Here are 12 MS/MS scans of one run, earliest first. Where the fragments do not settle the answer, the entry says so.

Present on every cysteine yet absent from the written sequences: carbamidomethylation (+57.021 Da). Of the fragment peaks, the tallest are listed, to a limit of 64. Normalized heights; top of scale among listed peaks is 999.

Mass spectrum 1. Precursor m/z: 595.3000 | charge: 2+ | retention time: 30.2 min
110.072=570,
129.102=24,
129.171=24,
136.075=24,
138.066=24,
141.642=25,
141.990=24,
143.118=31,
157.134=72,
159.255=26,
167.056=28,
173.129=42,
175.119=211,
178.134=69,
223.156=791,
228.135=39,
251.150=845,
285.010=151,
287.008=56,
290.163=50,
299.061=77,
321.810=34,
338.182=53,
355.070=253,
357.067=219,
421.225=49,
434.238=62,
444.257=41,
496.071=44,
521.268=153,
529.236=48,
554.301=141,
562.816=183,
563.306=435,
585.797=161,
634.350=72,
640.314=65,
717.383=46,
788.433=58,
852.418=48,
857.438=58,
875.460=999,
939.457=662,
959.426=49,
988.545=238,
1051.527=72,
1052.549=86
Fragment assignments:
mz,ion
175.119,y1 +R
434.238,y4 +STA
521.268,y5 +S
634.350,y6 +L
852.418,y8 +AM(ox)
939.457,y9 +S
1052.549,y10 +L
251.150,b2 +HL
338.182,b3 +S
875.460,y9-CH4SO
988.545,y10-CH4SO
223.156,a2
563.306,parent-CH4SO^2+
110.072,imm(H)
Peptide candidates:
* HLSAM(ox)LSSTAR [90%]
Molecular formula: C48H84N16O17S | Matched intensity: 69% | Source protein: Oxysterol-binding protein-related protein 5 (OSBPL5, Q9H0X9) | Protein positions: 835-845

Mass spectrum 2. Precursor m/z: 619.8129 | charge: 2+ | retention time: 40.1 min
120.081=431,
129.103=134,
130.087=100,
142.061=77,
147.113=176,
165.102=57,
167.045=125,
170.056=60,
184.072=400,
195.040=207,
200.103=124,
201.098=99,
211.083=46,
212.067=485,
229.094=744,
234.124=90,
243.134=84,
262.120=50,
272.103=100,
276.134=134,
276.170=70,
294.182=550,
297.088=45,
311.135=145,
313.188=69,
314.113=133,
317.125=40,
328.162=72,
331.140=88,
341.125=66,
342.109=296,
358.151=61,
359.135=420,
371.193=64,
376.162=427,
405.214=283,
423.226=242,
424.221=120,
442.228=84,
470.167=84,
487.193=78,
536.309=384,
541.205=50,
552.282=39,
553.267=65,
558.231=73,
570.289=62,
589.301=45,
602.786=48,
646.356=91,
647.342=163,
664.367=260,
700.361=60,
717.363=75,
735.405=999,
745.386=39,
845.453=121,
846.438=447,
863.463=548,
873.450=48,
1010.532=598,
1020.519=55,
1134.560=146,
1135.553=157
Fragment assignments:
mz,ion
147.113,y1 +K
294.182,y2 +F
423.226,y3 +E
536.309,y4 +L
664.367,y5 +Q
735.405,y6 +A
863.463,y7 +Q
1010.532,y8 +F
229.094,b2 +NN
376.162,b3 +F
129.103,y1-H2O
130.087,y1-NH3
276.170,y2-H2O
405.214,y3-H2O
646.356,y5-H2O
647.342,y5-NH3
845.453,y7-H2O
846.438,y7-NH3
211.083,b2-H2O
212.067,b2-NH3
358.151,b3-H2O
359.135,b3-NH3
487.193,b4-NH3
558.231,b5-NH3
201.098,a2
200.103,internal-QA
234.124,internal-NF-CO
243.134,internal-LE
262.120,internal-NF
276.134,internal-FQ
313.188,internal-AQL
328.162,internal-QAQ
371.193,internal-QLE
442.228,internal-AQLE
120.081,imm(F)
Peptide candidates:
* NNFQAQLEFK [99%]
Molecular formula: C56H83N15O17 | Matched intensity: 75% | Source protein: Oxysterol-binding protein-related protein 5 (OSBPL5, Q9H0X9) | Protein positions: 562-571

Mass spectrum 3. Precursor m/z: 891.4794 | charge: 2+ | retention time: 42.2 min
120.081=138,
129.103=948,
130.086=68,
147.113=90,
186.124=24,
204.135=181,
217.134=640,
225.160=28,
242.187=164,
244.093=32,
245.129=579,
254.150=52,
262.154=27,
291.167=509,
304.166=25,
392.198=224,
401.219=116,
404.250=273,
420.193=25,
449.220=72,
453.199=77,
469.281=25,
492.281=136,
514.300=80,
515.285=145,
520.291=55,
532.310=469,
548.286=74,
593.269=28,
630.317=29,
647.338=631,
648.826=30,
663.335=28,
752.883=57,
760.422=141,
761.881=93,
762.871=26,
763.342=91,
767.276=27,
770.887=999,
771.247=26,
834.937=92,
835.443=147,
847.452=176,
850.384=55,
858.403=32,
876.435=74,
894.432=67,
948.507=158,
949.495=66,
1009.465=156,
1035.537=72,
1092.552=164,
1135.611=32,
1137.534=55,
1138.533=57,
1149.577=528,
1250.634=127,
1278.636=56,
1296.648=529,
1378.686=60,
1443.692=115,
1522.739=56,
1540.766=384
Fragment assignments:
mz,ion
147.113,y1 +K
204.135,y2 +G
291.167,y3 +S
404.250,y4 +I
532.310,y5 +Q
647.338,y6 +N(deam)
760.422,y7 +I
847.452,y8 +S
948.507,y9 +T
1035.537,y10 +S
1092.552,y11 +G
1149.577,y12 +G
1296.648,y13 +F
648.826,y13^2+
1540.766,y15 +PF
770.887,y15^2+
834.937,y16^2+ +K
242.187,b2 +LK
1135.611,b11
1250.634,b12 +N(deam)
129.103,y1-H2O
130.086,y1-NH3
186.124,y2-H2O
514.300,y5-H2O
515.285,y5-NH3
630.317,y6-NH3
1278.636,y13-H2O
761.881,y15-H2O^2+
225.160,b2-NH3
469.281,b4-NH3
217.134,internal-PF-CO
244.093,internal-N(deam)Q
245.129,internal-PF
392.198,internal-PFF
449.220,internal-PFFG
520.291,internal-KPFF
593.269,internal-PFFGGS
120.081,imm(F)
835.443,y16^2+ isotope
Peptide candidates:
* LKPFFGGSTSIN(deam)QISGK [99%]
Molecular formula: C81H128N20O25 | Matched intensity: 85% | Source protein: Oxysterol-binding protein-related protein 5 (OSBPL5, Q9H0X9) | Protein positions: 572-588

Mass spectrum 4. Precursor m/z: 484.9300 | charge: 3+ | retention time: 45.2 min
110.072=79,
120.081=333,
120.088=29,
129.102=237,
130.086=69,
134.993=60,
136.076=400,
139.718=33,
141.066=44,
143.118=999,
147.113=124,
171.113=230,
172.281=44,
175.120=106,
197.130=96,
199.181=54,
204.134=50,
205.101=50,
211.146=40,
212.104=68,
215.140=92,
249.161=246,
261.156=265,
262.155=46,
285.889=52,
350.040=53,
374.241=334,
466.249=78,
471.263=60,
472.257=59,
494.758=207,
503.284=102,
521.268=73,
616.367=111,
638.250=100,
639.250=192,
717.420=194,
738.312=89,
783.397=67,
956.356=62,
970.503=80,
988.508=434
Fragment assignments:
mz,ion
147.113,y1 +K
204.134,y2 +G
261.156,y3 +G
374.241,y4 +L
503.284,y5 +E
616.367,y6 +L
717.420,y7 +T
171.113,b2 +GI
129.102,y1-H2O
130.086,y1-NH3
466.249,y9-H2O^2+
988.508,y10-H2O
494.758,y10-H2O^2+
143.118,a2
197.130,internal-TL-H2O
215.140,internal-TL
136.076,imm(Y)
Peptide candidates:
* GILYGTMTLELGGK [99%]
Molecular formula: C65H109N15O20S | Matched intensity: 66% | Source protein: Oxysterol-binding protein-related protein 5 (OSBPL5, Q9H0X9) | Protein positions: 541-554

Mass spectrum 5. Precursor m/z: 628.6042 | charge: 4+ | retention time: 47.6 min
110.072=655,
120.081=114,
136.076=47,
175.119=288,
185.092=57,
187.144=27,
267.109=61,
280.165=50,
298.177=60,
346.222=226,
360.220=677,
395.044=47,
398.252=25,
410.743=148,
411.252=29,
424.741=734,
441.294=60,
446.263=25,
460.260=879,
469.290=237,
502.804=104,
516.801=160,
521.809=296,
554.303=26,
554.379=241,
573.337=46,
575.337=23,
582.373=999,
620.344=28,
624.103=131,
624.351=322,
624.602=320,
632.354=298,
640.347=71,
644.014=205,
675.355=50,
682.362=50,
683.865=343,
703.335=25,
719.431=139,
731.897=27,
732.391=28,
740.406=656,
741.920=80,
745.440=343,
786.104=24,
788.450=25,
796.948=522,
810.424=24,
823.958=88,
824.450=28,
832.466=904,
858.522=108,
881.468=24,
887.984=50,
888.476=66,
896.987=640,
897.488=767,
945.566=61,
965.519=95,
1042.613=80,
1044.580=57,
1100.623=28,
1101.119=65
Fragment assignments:
mz,ion
175.119,y1 +R
554.303,y4 +ELH
682.362,y5 +Q
810.424,y6 +Q
640.347,y10^2+
683.865,y11^2+ +S
740.406,y12^2+ +L
796.948,y13^2+ +I
832.466,y14^2+ +A
896.987,y15^2+ +E
965.519,y16^2+ +H
644.014,y16^3+
398.252,b3 +RLQ
469.290,b4 +A
582.373,b5 +L
719.431,b6 +H
360.220,b6^2+
424.741,b7^2+ +E
460.260,b8^2+ +A
516.801,b9^2+ +I
1100.623,b19^2+
675.355,y11-NH3^2+
731.897,y12-NH3^2+
823.958,y14-NH3^2+
887.984,y15-H2O^2+
888.476,y15-NH3^2+
441.294,a4
554.379,a5
624.103,parent-H2O^4+
624.351,parent-NH3^4+
267.109,internal-HE
110.072,imm(H)
624.602,parent-NH3^4+ isotope
897.488,y15^2+ isotope
1101.119,b19^2+ isotope
Peptide candidates:
* RLQALHEAILSIREAQQELHR [99%]
Molecular formula: C108H183N37O32 | Matched intensity: 81% | Source protein: Oxysterol-binding protein-related protein 5 (OSBPL5, Q9H0X9) | Protein positions: 814-834

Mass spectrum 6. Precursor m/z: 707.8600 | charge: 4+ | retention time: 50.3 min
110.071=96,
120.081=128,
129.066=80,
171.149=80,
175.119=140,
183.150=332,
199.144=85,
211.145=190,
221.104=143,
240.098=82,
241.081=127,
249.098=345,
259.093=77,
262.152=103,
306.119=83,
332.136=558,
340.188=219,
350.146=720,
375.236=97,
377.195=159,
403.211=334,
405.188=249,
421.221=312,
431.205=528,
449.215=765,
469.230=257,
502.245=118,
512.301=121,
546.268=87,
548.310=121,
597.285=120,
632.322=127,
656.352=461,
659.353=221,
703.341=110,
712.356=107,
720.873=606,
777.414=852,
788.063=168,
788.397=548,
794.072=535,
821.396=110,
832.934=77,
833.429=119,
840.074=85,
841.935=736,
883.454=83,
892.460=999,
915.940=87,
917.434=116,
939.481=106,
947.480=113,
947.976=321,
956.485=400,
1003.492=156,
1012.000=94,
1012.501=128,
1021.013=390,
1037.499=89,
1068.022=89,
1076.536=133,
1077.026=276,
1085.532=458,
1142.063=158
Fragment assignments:
mz,ion
175.119,y1 +R
375.236,y3 +VT
548.310,y8^2+
656.352,y10^2+ +SE
720.873,y11^2+ +E
777.414,y12^2+ +L
841.935,y13^2+ +E
892.460,y14^2+ +T
956.485,y15^2+ +Q
1021.013,y16^2+ +E
1085.532,y17^2+ +E
794.072,y19^3+ +PL
249.098,b2 +(pyro)-QH
350.146,b3 +T
449.215,b4 +V
546.268,b5 +P
659.353,b6 +L
788.397,b7 +E
917.434,b8 +E
712.356,y11-NH3^2+
832.934,y13-H2O^2+
833.429,y13-NH3^2+
883.454,y14-H2O^2+
947.480,y15-H2O^2+
947.976,y15-NH3^2+
1012.000,y16-H2O^2+
1012.501,y16-NH3^2+
1076.536,y17-H2O^2+
1077.026,y17-NH3^2+
332.136,b3-H2O
431.205,b4-H2O
221.104,a2
421.221,a4
183.150,internal-PL-CO
211.145,internal-PL
241.081,internal-EE-H2O
259.093,internal-EE
340.188,internal-PLE
469.230,internal-PLEE
597.285,internal-PLEEQ
110.071,imm(H)
Peptide candidates:
* (pyro)-QHTVPLEEQTELESERLWQHVTR [90%]
Molecular formula: C123H190N36O41 | Matched intensity: 82% | Source protein: Oxysterol-binding protein-related protein 5 (OSBPL5, Q9H0X9) | Protein positions: 634-656

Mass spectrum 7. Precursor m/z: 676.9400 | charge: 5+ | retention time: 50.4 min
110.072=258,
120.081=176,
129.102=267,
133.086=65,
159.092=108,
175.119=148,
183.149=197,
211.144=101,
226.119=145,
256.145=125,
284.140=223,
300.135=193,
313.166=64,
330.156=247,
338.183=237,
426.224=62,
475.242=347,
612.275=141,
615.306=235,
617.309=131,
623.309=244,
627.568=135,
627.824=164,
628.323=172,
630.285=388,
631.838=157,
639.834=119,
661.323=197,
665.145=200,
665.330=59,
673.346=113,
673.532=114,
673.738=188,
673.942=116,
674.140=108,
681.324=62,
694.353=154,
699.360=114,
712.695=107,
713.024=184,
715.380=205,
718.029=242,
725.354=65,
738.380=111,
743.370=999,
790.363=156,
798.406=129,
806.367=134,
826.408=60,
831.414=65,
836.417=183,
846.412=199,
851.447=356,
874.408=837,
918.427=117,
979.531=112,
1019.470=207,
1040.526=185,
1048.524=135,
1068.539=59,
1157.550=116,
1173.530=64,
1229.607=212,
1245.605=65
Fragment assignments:
mz,ion
175.119,y1 +R
338.183,y2 +Y
475.242,y3 +H
661.323,y4 +W
790.363,y5 +E
918.427,y6 +Q
1019.470,y7 +T
1229.607,y9 +PI
615.306,y9^2+
1040.526,y16^2+
630.285,b5
743.370,b6 +L
1173.530,b9 +M(ox)PW
718.029,b17^3+
612.275,b5-H2O
725.354,b6-H2O
826.408,b7-CH4SO
673.532,parent-NH3^5+
183.149,internal-PI-CO
211.144,internal-PI
226.119,internal-PQ
256.145,internal-PW-CO
284.140,internal-PW
110.072,imm(H)
120.081,imm(F)
159.092,imm(W)
673.738,parent-NH3^5+ isotope
673.942,parent-NH3^5+ 2nd isotope
674.140,parent-NH3^5+ 3rd isotope
Peptide candidates:
* ERQESLM(ox)PWKPQLFHLDPITQEWHYR [60%]
* ERQESLMPW(ox)KPQLFHLDPITQEWHYR [10%]
* ERQESLMPWKPQLFHLDP(ox)ITQEWHYR [10%]
The doubt is over which residue is modified.

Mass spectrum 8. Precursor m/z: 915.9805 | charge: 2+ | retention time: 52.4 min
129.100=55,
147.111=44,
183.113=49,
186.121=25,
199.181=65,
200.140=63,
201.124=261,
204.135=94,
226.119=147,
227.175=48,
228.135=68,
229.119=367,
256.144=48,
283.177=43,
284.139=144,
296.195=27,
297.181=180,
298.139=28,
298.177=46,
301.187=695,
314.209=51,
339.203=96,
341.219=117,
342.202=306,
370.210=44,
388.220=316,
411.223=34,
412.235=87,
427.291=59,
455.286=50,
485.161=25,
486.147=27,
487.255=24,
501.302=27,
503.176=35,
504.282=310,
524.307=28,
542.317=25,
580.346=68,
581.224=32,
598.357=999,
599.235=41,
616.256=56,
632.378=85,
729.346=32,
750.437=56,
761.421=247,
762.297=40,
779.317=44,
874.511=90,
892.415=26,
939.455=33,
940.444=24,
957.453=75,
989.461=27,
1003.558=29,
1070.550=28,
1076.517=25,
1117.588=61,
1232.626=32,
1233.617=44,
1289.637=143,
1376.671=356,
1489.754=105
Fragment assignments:
mz,ion
147.111,y1 +K
204.135,y2 +G
301.187,y3 +P
388.220,y4 +S
501.302,y5 +L
598.357,y6 +P
761.421,y7 +Y
874.511,y8 +L
1117.588,y10 +NE
1232.626,y11 +D
1289.637,y12 +G
1376.671,y13 +S
1489.754,y14 +L
229.119,b2 +N(deam)L
342.202,b3 +L
455.286,b4 +L
542.317,b5 +S
957.453,b9
283.177,y3-H2O
370.210,y4-H2O
580.346,y6-H2O
524.307,b5-H2O
201.124,a2
314.209,a3
427.291,a4
199.181,internal-LL-CO
227.175,internal-LL
298.177,internal-PLS
Peptide candidates:
* N(deam)LLLSGDNELYPLSPGK [99%]
Molecular formula: C82H131N19O28 | Matched intensity: 68% | Source protein: Oxysterol-binding protein-related protein 5 (OSBPL5, Q9H0X9) | Protein positions: 31-47

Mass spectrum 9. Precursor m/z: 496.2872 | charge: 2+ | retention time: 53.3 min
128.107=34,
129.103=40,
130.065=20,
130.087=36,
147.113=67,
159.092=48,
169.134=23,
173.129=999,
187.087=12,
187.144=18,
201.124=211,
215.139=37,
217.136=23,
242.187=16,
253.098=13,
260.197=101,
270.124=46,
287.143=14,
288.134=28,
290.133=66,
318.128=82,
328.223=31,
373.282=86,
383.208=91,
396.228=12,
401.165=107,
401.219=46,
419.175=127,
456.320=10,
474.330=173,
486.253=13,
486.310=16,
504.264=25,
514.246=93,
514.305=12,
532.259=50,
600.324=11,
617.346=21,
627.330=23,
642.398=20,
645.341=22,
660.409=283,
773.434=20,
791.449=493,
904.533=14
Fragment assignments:
mz,ion
147.113,y1 +K
260.197,y2 +L
373.282,y3 +L
474.330,y4 +T
660.409,y5 +W
791.449,y6 +M
396.228,y6^2+
904.533,y7 +L
201.124,b2 +SL
129.103,y1-H2O
130.087,y1-NH3
242.187,y2-H2O
456.320,y4-H2O
642.398,y5-H2O
773.434,y6-H2O
173.129,a2
187.144,internal-TL-CO
215.139,internal-TL
270.124,internal-WT-H2O
288.134,internal-WT
290.133,internal-MW-CO
318.128,internal-MW
328.223,internal-TLL
383.208,internal-WTL-H2O
401.165,internal-MWT-H2O
401.219,internal-WTL
419.175,internal-MWT
514.305,internal-WTLL
532.259,internal-LMWT
159.092,imm(W)
Peptide candidates:
* SLMWTLLK [99%]
Molecular formula: C47H78N10O11S | Matched intensity: 90% | Source protein: Oxysterol-binding protein-related protein 5 (OSBPL5, Q9H0X9) | Protein positions: 369-376

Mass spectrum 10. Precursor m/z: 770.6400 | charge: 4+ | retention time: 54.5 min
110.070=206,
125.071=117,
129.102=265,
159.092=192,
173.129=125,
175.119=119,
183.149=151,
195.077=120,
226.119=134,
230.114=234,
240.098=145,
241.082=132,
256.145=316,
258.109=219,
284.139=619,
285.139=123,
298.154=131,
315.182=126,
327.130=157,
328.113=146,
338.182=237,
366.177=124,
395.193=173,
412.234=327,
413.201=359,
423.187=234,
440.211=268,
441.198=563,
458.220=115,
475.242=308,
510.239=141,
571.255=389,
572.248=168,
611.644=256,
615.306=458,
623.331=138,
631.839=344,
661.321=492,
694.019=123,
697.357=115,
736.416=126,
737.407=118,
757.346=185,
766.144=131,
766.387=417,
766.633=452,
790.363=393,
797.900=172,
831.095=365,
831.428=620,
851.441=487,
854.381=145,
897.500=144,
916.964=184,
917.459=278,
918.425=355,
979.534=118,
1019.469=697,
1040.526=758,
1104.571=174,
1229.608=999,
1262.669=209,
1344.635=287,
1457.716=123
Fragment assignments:
mz,ion
175.119,y1 +R
338.182,y2 +Y
475.242,y3 +H
661.321,y4 +W
790.363,y5 +E
918.425,y6 +Q
1019.469,y7 +T
510.239,y7^2+
1229.608,y9 +PI
615.306,y9^2+
1344.635,y10 +D
1457.716,y11 +L
1040.526,y16^2+
694.019,y16^3+
1104.571,y17^2+ +K
831.095,y19^3+ +PW
258.109,b2 +QE
240.098,b2-H2O
241.082,b2-NH3
327.130,b3-H2O
328.113,b3-NH3
440.211,b4-H2O
441.198,b4-NH3
571.255,b5-H2O
854.381,b7-H2O
916.964,b15-H2O^2+
917.459,b15-NH3^2+
230.114,a2
766.387,parent-NH3^4+
226.119,internal-PQ
256.145,internal-PW-CO
284.139,internal-PW
315.182,internal-WK
366.177,internal-HLD
412.234,internal-PWK
623.331,internal-PQLFH
736.416,internal-PQLFHL
110.070,imm(H)
159.092,imm(W)
766.633,parent-NH3^4+ isotope
831.428,y19^3+ isotope
Peptide candidates:
* QESLMPWKPQLFHLDPITQEWHYR [99%]
Molecular formula: C144H207N37O37S | Matched intensity: 74% | Source protein: Oxysterol-binding protein-related protein 5 (OSBPL5, Q9H0X9) | Protein positions: 685-708

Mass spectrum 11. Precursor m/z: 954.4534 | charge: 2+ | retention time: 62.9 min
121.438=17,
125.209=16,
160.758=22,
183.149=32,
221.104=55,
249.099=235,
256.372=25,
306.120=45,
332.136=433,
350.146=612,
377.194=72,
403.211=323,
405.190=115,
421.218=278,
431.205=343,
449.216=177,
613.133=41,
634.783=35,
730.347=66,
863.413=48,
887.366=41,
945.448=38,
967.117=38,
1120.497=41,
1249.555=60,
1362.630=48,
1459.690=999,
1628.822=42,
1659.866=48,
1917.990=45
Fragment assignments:
mz,ion
863.413,y7
1120.497,y9 +EQ
1249.555,y10 +E
1362.630,y11 +L
1459.690,y12 +P
730.347,y12^2+
249.099,b2 +(pyro)-QH
350.146,b3 +T
449.216,b4 +V
332.136,b3-H2O
431.205,b4-H2O
221.104,a2
421.218,a4
945.448,parent-H2O^2+
Peptide candidates:
* (pyro)-QHTVPLEEQTELESER [90%]
Molecular formula: C80H126N22O32 | Matched intensity: 78% | Source protein: Oxysterol-binding protein-related protein 5 (OSBPL5, Q9H0X9) | Protein positions: 634-649

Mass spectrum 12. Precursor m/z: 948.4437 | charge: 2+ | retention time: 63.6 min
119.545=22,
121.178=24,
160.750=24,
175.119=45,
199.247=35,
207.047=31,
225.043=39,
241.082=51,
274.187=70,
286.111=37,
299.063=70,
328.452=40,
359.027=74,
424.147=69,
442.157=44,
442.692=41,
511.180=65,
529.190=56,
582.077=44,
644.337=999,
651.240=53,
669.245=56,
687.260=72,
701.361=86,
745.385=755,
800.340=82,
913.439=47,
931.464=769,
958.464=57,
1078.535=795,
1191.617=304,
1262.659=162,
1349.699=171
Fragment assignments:
mz,ion
175.119,y1 +R
274.187,y2 +V
644.337,y6
745.385,y7 +T
931.464,y8 +W
1078.535,y9 +F
1191.617,y10 +L
1262.659,y11 +A
1349.699,y12 +S
241.082,b2-H2O
442.157,b5-H2O
529.190,b6-H2O
687.260,b8-H2O
800.340,b9-H2O
Peptide candidates:
* EEGSGSSALFWTPSGEVR [99%]
Molecular formula: C82H122N22O30 | Matched intensity: 83% | Source protein: Oxysterol-binding protein-related protein 5 (OSBPL5, Q9H0X9) | Protein positions: 611-628

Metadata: The sample is from Homo sapiens. Cleavage enzyme: trypsin. Precursor fragmentation: HCD.